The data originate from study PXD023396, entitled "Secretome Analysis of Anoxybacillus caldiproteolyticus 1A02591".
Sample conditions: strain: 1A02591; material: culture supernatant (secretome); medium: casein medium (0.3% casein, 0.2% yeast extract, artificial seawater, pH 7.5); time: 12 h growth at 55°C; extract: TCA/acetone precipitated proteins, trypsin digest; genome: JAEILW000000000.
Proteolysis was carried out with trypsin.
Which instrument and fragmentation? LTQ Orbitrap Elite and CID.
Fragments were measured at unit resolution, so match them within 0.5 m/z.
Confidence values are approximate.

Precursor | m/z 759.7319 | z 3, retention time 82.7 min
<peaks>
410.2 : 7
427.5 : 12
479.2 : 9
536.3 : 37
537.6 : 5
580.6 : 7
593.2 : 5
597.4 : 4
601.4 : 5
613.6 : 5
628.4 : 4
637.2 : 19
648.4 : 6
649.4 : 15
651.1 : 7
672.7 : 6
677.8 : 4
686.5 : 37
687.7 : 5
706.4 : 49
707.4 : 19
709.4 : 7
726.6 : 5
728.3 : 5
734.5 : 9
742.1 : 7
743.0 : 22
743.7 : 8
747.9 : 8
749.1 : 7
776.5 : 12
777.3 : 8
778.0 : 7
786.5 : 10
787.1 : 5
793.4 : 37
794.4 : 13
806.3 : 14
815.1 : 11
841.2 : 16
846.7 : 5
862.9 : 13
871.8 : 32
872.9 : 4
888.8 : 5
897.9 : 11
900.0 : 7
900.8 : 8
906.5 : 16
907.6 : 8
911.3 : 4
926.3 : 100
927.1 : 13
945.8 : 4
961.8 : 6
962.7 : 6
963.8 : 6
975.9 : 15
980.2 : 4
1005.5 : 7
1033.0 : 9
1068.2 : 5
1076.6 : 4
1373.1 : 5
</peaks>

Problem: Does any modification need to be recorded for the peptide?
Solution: Yes, it is modified: carbamidomethylation on C20.

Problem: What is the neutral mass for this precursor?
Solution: 2276.174 Da, obtained as 3 × (m/z − 1.00728).

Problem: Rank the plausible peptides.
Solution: {"AAANVGLEPHQLAVISGIGC(+57.02)SGR": "confident"}

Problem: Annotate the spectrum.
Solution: 926.3 (y18++) | 706.4 (y7+) | 536.3 (y5+) | 686.5 (b14++) | 793.4 (y8+) | 871.8 (b18++) | 743.0 (b15++) | 637.2 (b13++) | 707.4 (y7+ 13C) | 906.5 (y9+) | 841.2 (y16++) | 975.9 (y19++) | 649.4 (y6+) | 794.4 (y8+ 13C) | 776.5 (y15++) | 815.1 (b17++) | 897.9 (y17++) | 786.5 (b16++) | 1033.0 (y20++) | 479.2 (y4+) | 907.6 (y9+ 13C) | 1005.5 (y10+) | 709.4 (b8-NH3+) | 900.0 (b19++) | 410.2 (b5-NH3+) | 1068.2 (y21++) | 601.4 (b12++) | 980.2 (b20++) | 597.4 (b7+) | 1076.6 (y11+)

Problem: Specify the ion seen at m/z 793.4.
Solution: Identity of m/z 793.4: y8+ - the last 8 residues (SGIGCSGR), charge 1+.